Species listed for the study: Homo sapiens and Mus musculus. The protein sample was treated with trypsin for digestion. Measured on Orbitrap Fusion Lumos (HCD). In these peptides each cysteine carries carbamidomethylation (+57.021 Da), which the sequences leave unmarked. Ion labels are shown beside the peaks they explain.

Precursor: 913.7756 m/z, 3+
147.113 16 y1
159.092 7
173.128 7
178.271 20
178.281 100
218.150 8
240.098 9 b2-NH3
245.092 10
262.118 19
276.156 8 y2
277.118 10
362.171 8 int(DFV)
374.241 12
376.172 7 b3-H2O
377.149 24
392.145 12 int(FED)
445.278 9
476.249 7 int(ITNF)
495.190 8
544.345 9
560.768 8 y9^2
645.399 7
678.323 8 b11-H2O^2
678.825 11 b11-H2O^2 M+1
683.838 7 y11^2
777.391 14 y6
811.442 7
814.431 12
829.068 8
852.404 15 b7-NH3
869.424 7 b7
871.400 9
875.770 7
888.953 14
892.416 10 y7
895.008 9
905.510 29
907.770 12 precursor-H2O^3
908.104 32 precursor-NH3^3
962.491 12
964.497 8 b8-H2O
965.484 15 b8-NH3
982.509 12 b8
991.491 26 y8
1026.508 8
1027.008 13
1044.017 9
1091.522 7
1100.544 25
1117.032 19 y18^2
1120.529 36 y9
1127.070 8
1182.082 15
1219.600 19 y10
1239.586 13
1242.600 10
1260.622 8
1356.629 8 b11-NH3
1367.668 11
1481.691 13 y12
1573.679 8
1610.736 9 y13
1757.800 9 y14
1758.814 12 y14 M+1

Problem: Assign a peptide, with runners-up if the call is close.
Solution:
#1 QQHITNFLFEDFVEVDDRMVEK - 99%
Likely also present: FNDYFEFPRELDMEPYTVAGVAK (3+), giving 218.150 -> y2; 262.118 -> b2; 374.241 -> y4; 445.278 -> y5; 544.345 -> y6; 905.510 -> y9